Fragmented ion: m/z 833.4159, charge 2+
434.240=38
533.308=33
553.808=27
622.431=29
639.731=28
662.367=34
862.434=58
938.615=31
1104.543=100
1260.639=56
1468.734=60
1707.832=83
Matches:
  IEYGVNQAEEVC[+71.0371]IK: low
Marked peaks: 434.240: y3 | 533.308: y4 | 662.367: y5 | 862.434: y7 | 1104.543: y9 | 1260.639: y11

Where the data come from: Sample from Arabidopsis thaliana. The sample: material: rosette leaf, StrepTactin affinity eluate. The sample was digested using trypsin. Acquisition instrument: Q Exactive.